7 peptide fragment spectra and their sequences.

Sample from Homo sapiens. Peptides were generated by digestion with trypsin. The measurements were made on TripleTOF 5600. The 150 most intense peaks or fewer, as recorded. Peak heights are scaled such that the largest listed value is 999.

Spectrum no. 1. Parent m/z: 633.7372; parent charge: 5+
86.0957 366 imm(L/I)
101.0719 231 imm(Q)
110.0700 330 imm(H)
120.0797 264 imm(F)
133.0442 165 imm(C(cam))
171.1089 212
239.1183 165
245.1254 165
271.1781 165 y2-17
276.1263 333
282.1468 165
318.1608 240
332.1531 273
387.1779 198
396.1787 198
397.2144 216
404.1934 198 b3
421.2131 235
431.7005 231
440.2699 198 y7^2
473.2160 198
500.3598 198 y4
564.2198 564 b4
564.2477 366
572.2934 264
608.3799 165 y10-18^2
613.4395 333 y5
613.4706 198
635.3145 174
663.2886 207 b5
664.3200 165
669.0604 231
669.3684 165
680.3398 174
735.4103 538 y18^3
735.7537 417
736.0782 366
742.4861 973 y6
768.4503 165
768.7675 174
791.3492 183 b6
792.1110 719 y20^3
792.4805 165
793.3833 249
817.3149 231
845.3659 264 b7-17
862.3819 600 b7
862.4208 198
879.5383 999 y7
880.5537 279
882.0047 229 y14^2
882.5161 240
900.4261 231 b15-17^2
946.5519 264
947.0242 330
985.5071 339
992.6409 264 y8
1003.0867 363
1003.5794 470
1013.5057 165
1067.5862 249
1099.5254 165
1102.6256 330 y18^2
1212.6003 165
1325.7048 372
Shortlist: {"FQQC(+57.02)VQAVAQLEEERDQLIHELVLLR": "90%"}

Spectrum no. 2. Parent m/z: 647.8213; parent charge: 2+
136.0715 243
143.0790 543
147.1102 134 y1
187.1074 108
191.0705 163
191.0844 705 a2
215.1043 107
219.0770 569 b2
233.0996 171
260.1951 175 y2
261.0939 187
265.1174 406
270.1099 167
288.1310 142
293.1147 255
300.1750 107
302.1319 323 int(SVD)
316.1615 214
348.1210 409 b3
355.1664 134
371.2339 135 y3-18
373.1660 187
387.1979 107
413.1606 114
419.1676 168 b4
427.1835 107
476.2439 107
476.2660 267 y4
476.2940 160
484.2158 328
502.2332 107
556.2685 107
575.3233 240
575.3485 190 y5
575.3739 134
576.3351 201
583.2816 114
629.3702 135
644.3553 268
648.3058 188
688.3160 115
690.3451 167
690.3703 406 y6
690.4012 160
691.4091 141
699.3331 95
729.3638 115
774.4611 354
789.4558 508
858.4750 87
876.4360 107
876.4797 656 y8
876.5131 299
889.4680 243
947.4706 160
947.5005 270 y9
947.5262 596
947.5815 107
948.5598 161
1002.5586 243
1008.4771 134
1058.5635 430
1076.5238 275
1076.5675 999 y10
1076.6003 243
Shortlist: {"SMEASVDVSELK": "99%"}

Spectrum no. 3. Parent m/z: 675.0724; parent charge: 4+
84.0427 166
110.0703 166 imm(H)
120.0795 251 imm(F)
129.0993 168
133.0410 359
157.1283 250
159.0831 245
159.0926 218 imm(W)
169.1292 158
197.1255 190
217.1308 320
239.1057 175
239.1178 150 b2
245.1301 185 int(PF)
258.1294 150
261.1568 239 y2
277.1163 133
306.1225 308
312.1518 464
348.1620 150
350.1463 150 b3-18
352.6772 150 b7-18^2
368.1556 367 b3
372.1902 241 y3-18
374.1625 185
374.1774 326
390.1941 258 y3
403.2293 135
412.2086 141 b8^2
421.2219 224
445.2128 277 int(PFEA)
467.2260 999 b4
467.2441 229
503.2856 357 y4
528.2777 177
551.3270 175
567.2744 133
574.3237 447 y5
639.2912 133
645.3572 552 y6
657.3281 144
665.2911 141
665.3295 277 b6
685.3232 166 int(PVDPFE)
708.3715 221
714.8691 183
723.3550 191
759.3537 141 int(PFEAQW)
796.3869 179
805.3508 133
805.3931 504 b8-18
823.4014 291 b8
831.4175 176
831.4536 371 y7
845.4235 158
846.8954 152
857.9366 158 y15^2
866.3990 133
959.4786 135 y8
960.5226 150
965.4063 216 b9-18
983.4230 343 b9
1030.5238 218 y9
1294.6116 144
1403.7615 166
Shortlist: {"HTEVPTGTC(+57.02)PVDPFEAQWAALENK": "99%"}

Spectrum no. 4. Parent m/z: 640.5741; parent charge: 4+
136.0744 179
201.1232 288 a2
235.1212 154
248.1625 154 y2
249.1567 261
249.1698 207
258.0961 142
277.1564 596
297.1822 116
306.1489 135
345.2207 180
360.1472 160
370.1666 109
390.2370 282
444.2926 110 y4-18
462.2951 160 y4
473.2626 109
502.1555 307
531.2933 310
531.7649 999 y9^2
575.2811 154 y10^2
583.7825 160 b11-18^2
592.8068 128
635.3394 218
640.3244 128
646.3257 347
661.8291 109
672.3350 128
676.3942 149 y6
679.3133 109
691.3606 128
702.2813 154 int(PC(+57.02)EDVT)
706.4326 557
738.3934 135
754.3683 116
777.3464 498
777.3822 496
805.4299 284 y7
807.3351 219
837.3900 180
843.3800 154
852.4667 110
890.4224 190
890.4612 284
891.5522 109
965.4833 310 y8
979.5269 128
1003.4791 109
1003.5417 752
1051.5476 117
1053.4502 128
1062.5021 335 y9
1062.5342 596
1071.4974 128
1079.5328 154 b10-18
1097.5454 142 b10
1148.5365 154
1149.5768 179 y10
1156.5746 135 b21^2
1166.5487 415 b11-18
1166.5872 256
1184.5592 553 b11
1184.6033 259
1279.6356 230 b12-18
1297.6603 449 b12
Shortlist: {"LDLTGPHFESSILSPC(+57.02)EDVTLTK": "90%"}

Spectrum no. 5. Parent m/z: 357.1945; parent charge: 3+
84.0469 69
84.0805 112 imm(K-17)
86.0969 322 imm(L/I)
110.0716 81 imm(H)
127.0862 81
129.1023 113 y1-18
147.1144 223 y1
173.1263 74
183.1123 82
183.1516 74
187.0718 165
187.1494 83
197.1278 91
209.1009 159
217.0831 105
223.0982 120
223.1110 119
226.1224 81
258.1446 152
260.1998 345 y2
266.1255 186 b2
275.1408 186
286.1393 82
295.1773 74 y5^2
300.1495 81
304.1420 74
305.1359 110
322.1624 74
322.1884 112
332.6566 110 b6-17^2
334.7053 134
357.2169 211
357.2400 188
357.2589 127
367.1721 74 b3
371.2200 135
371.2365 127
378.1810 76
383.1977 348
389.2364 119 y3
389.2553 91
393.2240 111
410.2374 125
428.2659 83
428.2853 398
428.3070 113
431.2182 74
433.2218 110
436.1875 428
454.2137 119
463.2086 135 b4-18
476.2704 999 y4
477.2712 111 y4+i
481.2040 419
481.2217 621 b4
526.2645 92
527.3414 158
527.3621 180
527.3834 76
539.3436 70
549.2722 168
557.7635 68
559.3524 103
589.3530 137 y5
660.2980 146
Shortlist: {"HQTNISELK": "90%"}

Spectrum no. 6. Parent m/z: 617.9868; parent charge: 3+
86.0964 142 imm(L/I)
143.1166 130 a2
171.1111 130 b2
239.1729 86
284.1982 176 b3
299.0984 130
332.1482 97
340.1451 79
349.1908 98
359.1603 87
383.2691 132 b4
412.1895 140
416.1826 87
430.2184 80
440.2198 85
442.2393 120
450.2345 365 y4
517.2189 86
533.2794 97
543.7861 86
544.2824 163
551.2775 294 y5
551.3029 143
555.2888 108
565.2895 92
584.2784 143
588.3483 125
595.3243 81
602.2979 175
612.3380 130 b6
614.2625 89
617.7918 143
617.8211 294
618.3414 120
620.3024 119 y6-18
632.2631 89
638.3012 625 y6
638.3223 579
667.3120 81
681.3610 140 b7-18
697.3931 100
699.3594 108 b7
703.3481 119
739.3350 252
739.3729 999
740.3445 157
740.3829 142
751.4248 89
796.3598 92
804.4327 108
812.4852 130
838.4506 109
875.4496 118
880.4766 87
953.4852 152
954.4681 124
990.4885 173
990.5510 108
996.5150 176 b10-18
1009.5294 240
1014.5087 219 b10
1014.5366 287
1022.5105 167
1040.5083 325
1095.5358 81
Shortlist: {"VALVNDSLSDVTSTTSSR": "99%"}

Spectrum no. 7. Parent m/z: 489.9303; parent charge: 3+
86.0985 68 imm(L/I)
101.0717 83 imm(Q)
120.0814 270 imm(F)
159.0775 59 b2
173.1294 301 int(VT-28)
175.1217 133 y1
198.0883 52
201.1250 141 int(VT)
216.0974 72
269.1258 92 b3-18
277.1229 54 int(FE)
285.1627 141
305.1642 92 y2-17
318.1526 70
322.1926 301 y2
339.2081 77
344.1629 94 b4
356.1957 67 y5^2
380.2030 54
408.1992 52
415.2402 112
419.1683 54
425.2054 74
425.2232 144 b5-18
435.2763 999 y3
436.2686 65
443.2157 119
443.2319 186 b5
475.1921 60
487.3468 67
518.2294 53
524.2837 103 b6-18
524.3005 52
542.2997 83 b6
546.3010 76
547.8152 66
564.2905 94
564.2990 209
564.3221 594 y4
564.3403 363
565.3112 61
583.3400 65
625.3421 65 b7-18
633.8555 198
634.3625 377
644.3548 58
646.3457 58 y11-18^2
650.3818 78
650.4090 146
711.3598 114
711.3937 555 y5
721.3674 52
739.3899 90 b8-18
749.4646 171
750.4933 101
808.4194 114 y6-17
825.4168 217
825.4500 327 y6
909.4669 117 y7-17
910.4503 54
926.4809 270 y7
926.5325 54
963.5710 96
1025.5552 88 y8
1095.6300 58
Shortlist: {"GTQGVVTNFEIFR": "99%"}